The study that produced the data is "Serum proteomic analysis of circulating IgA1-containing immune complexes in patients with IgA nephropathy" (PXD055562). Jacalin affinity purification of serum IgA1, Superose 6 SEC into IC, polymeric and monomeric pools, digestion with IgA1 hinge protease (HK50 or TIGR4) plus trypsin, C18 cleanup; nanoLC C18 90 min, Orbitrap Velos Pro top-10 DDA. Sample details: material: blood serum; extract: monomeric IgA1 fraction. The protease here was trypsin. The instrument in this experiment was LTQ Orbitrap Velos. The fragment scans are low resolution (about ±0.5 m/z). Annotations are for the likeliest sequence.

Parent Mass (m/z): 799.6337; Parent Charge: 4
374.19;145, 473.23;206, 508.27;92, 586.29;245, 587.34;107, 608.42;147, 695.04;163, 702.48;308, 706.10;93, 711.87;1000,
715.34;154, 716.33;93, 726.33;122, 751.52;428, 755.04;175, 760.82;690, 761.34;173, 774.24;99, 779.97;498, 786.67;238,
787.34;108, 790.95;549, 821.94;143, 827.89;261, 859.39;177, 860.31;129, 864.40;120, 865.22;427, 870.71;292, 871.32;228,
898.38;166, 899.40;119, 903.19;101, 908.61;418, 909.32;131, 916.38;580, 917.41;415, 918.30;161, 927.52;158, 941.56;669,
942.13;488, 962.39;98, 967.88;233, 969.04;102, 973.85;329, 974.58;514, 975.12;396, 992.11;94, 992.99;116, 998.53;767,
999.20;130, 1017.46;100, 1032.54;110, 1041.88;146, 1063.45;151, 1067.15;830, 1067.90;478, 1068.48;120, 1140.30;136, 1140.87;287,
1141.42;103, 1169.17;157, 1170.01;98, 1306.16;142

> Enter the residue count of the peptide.
Length: 29 residues.

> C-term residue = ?
Lysine, written K.

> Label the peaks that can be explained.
[(374.19, "y(4)"), (473.23, "y(5)"), (586.29, "y(6)"), (715.34, "y(7)"), (859.39, "y(9)"), (916.38, "y(10)"), (1063.45, "y(11)"), (1041.88, "y(19)++"), (973.85, "y(27)+++"), (508.27, "b(9)++"), (608.42, "b(11)++"), (786.67, "b(14)++"), (1067.15, "b(18)++"), (711.87, "b(18)+++"), (1140.87, "b(19)++"), (760.82, "b(19)+++"), (1169.17, "b(20)++"), (779.97, "b(20)+++"), (827.89, "b(22)+++"), (908.61, "b(24)+++"), (974.58, "b(26)+++"), (1017.46, "b(28)+++"), (941.56, "b(25)+++ or y(26)+++"), (998.53, "b(27)+++ or b(9)-NH3"), (587.34, "y(6) M+1"), (716.33, "y(7) M+1"), (917.41, "y(10) M+1")]

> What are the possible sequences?
NYPHTSVTDVTQNNFHNYFGGSEIVVAGK, almost certain

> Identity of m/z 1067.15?
That peak, m/z 1067.15, is b(18)++: the first 18 residues (NYPHTSVTDVTQNNFHNY), charge 2+.

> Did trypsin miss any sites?
Count: 0.

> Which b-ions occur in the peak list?
b9, b11, b14, b18, b19, b20, b22, b24, b26 and b28.

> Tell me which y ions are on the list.
y4, y5, y6, y7, y9, y10, y11, y19 and y27.